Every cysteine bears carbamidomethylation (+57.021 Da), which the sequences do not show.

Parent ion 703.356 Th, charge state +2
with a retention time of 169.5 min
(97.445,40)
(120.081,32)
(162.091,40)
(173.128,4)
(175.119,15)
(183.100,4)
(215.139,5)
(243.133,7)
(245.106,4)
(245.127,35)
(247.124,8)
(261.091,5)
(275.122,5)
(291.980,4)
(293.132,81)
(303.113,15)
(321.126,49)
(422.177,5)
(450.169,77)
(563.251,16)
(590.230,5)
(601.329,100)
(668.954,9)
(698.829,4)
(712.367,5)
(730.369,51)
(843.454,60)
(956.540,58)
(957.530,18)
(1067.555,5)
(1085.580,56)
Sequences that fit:
#1 (+42.01)-FMELLEPLSER (prob. 80%)
Peak labels:
m/z 175.119: y1
m/z 601.329: y5
m/z 730.369: y6
m/z 843.454: y7
m/z 956.540: y8
m/z 1085.580: y9
m/z 321.126: b2
m/z 450.169: b3
m/z 563.251: b4
m/z 712.367: y6-H2O
m/z 303.113: b2-H2O
m/z 162.091: a1
m/z 293.132: a2
m/z 422.177: a3
m/z 215.139: internal EL-CO
m/z 243.133: internal EL
m/z 261.091: internal ME
m/z 120.081: immonium F

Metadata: Sample species: Mus musculus. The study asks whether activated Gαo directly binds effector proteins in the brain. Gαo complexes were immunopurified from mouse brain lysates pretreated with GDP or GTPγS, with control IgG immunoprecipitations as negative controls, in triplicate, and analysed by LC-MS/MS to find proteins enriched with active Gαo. Experimental condition: material: whole brain lysate immunoprecipitate; treatment: anti-Gαo IP, GDP; dose: 100 µM nucleotide; extract: gel plug in-gel tryptic digest. Peptides were produced with trypsin as the protease. For these measurements the instrument was Q Exactive Plus and fragmentation was done by HCD.